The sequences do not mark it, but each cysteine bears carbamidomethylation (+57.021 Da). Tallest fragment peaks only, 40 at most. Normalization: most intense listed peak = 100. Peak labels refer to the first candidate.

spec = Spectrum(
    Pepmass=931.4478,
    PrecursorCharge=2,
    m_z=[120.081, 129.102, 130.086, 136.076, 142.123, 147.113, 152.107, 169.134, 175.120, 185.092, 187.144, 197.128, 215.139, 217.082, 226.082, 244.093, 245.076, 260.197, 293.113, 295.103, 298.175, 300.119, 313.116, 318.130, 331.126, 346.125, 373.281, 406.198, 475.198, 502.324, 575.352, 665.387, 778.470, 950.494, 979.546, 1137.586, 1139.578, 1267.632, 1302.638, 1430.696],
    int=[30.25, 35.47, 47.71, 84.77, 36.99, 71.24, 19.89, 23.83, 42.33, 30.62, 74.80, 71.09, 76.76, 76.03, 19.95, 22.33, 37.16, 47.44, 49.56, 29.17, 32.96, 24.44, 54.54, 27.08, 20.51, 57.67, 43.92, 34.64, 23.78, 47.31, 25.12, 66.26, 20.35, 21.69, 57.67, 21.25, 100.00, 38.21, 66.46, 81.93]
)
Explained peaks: 147.113 = y1 +K; 260.197 = y2 +I; 373.281 = y3 +L; 502.324 = y4 +E; 665.387 = y5 +Y; 778.470 = y6 +I; 979.546 = y8 +SN; 1139.578 = y9 +C; 1302.638 = y10 +Y; 215.139 = b2 +LT; 129.102 = y1-H2O; 130.086 = y1-NH3; 197.128 = b2-H2O; 298.175 = b3-H2O; 187.144 = a2; 217.082 = int TD; 245.076 = int DE; 293.113 = int EY; 300.119 = int TTD-H2O; 318.130 = int TTD; 346.125 = int TDE; 406.198 = int IYE; 475.198 = int CSNI; 136.076 = Y immonium
Peptide call: LTTDEYCSNIYELIK, 99%
Calculated monoisotopic mass: 1860.8815 Da
Intensity explained: 71%
Bonds covered: 10 of 14
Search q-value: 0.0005
Residues the ladder does not order: L1-T2, T3-E5, S8-N9

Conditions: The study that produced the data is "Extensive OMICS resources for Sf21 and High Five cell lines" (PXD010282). The study's record names Spodoptera frugiperda and Trichoplusia ni. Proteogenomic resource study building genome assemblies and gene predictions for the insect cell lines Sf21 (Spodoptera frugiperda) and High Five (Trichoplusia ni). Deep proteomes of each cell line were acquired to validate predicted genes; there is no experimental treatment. Sample details: strain: Sf21; material: cells; extract: tryptic peptides, high pH reversed-phase prefractionated; method: MaxQuant Andromeda peak list, HCD FTMS. Cleaved with trypsin. These are deconvoluted peaks, so an ion of higher charge, the precursor included, can appear at its 1+ m/z.